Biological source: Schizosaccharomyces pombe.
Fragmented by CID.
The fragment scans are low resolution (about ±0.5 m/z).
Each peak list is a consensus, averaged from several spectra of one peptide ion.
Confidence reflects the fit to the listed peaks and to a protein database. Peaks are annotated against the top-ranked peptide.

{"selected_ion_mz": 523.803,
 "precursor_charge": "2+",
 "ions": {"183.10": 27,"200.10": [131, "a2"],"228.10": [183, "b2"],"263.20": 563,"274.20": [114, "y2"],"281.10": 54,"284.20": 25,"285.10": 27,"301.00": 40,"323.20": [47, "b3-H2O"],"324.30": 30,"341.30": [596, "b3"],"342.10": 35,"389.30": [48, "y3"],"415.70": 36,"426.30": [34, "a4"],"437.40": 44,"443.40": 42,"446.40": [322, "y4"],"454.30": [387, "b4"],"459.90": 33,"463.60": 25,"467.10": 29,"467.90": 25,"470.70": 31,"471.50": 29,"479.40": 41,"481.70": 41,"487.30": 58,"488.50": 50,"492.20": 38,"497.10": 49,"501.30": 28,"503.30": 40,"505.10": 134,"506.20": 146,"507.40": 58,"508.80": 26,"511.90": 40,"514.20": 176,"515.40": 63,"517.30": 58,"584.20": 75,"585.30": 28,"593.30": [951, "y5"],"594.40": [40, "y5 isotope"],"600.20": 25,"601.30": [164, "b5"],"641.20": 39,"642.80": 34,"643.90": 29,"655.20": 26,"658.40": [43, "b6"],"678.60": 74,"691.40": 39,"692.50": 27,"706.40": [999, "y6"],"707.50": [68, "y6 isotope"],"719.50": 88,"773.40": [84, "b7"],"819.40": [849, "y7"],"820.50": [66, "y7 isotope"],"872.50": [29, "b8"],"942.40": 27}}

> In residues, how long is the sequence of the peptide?
9 amino acid residues.

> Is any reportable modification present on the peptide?
None to report.

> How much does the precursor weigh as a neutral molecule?
1045.591 Da; that is (m/z − 1.00728) times 2.

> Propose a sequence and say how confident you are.
NLLLFGDVR
Posterior probability: 0.99

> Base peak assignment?
At m/z 706.40: y6, corresponding to the last 6 residues (LFGDVR), charge 1+.

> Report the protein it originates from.
Protein cft1 (cft1, O74733), residues 1220 to 1228.

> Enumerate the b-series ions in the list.
b2, b3, b4, b5, b6, b7 and b8.